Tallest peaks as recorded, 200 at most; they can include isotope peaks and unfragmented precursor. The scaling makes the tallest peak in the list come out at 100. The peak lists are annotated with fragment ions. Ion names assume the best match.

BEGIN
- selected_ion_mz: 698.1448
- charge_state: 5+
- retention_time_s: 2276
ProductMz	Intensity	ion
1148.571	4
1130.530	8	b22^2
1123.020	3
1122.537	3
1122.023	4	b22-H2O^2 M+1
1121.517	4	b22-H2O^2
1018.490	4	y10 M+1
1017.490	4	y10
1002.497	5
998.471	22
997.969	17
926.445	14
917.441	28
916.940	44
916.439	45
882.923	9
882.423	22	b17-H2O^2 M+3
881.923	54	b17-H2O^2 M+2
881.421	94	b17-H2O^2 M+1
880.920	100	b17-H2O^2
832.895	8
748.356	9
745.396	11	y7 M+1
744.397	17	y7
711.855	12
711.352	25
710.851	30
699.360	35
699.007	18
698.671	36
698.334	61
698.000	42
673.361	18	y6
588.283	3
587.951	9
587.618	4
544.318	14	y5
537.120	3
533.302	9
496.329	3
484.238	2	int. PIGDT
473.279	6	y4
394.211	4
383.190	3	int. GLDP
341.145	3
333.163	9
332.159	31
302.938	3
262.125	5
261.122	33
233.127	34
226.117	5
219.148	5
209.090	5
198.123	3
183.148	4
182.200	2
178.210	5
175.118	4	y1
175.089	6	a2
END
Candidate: AMETAGLDPKDIDHVNAHATATPIGDTAEANALR - 0.60
Precursor neutral mass: 3485.688 Da

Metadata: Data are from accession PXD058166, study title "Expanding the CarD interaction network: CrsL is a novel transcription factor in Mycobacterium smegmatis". Origin (species): Mycolicibacterium smegmatis. The sample: material: cells; genotype: CarD-FLAG; treatment: anhydrotetracycline induction; dose: 1 ng/mL anhydrotetracycline; time: stationary phase (24 h); medium: Middlebrook 7H9 with 0.2% glycerol and 0.05% Tween 80; extract: anti-FLAG immunoprecipitation eluate. The digesting enzyme was trypsin. The instrument was Orbitrap Fusion Lumos, and the fragmentation method was HCD.